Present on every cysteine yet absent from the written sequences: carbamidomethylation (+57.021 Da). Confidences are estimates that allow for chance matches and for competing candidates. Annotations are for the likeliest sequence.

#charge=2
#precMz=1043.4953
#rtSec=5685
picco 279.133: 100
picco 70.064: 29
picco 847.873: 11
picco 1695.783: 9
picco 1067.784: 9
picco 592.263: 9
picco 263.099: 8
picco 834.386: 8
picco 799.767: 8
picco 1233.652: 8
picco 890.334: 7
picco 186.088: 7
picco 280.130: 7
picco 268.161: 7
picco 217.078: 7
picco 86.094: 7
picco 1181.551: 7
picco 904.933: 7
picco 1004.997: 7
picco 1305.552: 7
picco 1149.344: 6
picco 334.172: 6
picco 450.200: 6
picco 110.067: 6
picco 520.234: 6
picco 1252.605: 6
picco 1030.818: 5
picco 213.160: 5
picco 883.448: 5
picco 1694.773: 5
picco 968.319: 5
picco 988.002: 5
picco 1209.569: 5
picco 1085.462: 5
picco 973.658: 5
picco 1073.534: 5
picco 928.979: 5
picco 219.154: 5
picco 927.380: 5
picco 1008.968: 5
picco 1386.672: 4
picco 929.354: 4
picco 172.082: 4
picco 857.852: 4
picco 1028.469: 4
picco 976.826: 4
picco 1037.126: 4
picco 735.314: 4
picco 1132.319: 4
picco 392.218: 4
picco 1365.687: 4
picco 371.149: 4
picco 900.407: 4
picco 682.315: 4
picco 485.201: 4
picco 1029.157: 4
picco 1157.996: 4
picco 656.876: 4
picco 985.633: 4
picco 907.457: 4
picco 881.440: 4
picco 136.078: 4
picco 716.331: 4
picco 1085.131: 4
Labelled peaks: 279.13 y2; 392.22 y3; 1181.55 y10; 1252.61 y11; 1365.69 y12; 263.10 b2; 592.26 b5; 834.39 b7; 1694.77 b15; 847.87 b15^2; 70.06 imm. P; 86.09 imm. L/I; 136.08 imm. Y; 1695.78 b15 isotope
Assignment: FDTEVELAYFDHGGILPY, 0.80
Precursor neutral mass: 2084.976 Da

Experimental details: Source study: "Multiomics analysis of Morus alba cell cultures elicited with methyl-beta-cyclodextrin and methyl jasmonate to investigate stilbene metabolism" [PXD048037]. The biological source of the sample is Morus alba. Experimental condition: material: suspension culture cells; extract: total protein, phenol extraction, tryptic digest; treatment: control (unelicited); time: 72 h. Digested with trypsin. Instrument = 6550 iFunnel Q-TOF LC/MS; fragmentation = CID.